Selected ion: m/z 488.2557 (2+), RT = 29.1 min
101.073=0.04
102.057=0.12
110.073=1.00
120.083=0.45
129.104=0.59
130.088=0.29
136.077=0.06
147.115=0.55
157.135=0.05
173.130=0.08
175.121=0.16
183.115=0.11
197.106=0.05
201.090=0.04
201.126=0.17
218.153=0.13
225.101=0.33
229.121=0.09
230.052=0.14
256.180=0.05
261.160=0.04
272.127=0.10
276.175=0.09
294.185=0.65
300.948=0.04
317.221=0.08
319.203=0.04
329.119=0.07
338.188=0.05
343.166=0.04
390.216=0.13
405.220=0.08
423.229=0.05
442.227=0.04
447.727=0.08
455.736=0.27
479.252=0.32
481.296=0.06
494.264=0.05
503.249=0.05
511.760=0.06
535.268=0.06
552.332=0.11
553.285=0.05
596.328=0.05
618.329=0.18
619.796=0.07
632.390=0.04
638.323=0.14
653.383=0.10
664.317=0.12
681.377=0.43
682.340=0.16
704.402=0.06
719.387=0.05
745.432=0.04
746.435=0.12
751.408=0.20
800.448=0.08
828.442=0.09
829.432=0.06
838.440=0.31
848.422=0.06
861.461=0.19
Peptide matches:
* HSIGSAEFK (0.99)
Chemical formula: C43H66N12O14
Theoretical neutral mass: 974.4821 Da
Backbone bonds with an ion: 7 of 8
Measured neutral mass: 974.497 Da
Annotation:
ion	m/z
y1	147.12
y2	294.19
y3	423.23
y4	494.26
y6	638.32
y7	751.41
y8	838.44
b2	225.10
b3	338.19
b6	553.29
y1-H2O	129.10
y1-NH3	130.09
y2-H2O	276.18
y3-H2O	405.22
b6-H2O	535.27
b7-H2O	664.32
a2	197.11
precursor-H2O²⁺	479.25
SI-CO internal	173.13
SI-H2O internal	183.12
AE internal	201.09
SI internal	201.13
Imm-E	102.06
Imm-H	110.07
Imm-F	120.08

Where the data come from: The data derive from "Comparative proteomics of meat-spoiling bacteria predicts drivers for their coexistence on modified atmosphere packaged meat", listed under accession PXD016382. Sample conditions: material: bacterial cells; medium: meat simulation medium; time: exponential growth phase. The protease here was trypsin. Instrument used: Q Exactive HF-X. Fragmentation used: HCD.